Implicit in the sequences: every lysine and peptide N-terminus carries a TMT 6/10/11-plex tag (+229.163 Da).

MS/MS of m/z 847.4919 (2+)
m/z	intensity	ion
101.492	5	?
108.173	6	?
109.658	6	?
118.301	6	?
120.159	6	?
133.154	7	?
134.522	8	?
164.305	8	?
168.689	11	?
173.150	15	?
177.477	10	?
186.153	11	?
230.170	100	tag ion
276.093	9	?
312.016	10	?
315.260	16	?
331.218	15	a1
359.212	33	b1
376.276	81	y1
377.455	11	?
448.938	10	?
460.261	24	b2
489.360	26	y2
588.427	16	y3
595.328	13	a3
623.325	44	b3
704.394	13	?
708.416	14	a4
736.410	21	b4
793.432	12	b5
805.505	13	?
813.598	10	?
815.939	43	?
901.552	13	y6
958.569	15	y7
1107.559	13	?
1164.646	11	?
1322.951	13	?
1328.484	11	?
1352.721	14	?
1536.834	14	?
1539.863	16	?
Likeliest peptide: ETYLGPSEVLK (prob. 99%)
Modified residues: only the fixed ones | Molecular formula: C72[13C]8H130N14[15N]2O23 | Calculated mass: 1692.9704 Da | Precursor error: -0.7 ppm | Bond coverage: 8 of 10 | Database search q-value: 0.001 | Species: Canis lupus | Observed mass: 1692.969 Da | Order taken from the database: P6-E8

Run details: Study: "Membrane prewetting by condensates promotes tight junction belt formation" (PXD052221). organism=Canis lupus familiaris. Time-resolved APEX2 proximity proteomics of ZO-1 in MDCK-II cells after a calcium switch, to follow how tight junction composition changes during belt assembly. Samples are compared with the calcium-depleted state (time zero) using TMT10plex labelling. Recorded for this sample: strain: MDCK-II. Protease for the digest: trypsin. These spectra were measured on Orbitrap Fusion Lumos.